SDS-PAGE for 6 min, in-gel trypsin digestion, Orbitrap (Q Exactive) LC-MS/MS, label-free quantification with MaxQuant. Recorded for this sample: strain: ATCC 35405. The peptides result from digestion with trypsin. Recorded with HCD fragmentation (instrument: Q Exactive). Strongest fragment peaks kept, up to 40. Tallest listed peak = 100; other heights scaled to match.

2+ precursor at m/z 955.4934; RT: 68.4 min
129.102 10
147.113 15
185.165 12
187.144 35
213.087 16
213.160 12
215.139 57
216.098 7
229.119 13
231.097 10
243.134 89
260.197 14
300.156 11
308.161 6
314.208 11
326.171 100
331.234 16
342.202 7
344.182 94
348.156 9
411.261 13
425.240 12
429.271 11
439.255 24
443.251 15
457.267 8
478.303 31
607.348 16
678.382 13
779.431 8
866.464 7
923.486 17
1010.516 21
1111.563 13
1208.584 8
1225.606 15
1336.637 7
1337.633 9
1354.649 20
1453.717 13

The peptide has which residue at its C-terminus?
Lysine, i.e. K.

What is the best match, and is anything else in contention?
* IETIVENTSGSTAEFALK, probability 0.99

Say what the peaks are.
326.171,b3-H2O
344.182,b3
243.134,b2
215.139,a2
478.303,y4
439.255,b4-H2O
1010.516,y10
1354.649,y13
923.486,y9
607.348,y5
213.087,ET-H2O internal
331.234,y3
443.251,ETIV internal
147.113,y1
1225.606,y12
260.197,y2
1453.717,y14
1111.563,y11
229.119,VE internal
678.382,y6
185.165,IV-CO internal
213.160,IV internal
314.208,y3-NH3
429.271,a4
129.102,y1-H2O
231.097,ET internal
348.156,AEF internal
1337.633,y13-NH3
457.267,b4
779.431,y7
1208.584,y12-NH3
866.464,y8
216.098,NT internal
342.202,IVE internal
1336.637,y13-H2O

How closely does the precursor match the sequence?
+2.2 ppm, based on a calculated m/z of 955.4913.

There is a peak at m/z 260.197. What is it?
That peak, m/z 260.197, is y2: the last 2 residues (LK), charge 1+.

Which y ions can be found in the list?
y1, y2, y3, y4, y5, y6, y7, y8, y9, y10, y11, y12, y13 and y14.

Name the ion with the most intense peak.
The signal at m/z 326.171 corresponds to b3-H2O, namely the first 3 residues (IET), charge 1+ after loss of water.